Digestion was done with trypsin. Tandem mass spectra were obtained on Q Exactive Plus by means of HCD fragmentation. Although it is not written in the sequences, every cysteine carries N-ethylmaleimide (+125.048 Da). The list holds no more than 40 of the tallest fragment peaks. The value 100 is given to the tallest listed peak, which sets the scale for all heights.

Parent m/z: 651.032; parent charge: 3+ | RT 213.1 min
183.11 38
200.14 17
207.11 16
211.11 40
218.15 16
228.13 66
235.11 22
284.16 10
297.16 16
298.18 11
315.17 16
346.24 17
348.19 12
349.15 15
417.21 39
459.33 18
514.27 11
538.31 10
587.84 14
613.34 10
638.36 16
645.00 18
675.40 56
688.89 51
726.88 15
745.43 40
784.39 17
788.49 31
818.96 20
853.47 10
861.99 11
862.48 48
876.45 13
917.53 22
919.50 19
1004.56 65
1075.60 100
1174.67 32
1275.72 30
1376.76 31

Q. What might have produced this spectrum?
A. LNSFLTTVASEISELKAK, firm

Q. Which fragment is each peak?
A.
218.15	y(2) +AK
346.24	y(3) +K
459.33	y(4) +L
675.40	y(6) +SE
788.49	y(7) +I
917.53	y(8) +E
1004.56	y(9) +S
1075.60	y(10) +A
538.31	y(10)++
1174.67	y(11) +V
587.84	y(11)++
1275.72	y(12) +T
638.36	y(12)++
1376.76	y(13) +T
688.89	y(13)++
745.43	y(14)++ +L
818.96	y(15)++ +F
862.48	y(16)++ +S
919.50	y(17)++ +N
613.34	y(17)+++
228.13	b(2) +LN
315.17	b(3) +S
853.47	y(16)-H2O++
211.11	b(2)-NH3
297.16	b(3)-H2O
200.14	a(2)
207.11	int SF-CO
235.11	int SF
348.19	int SFL
349.15	int NSF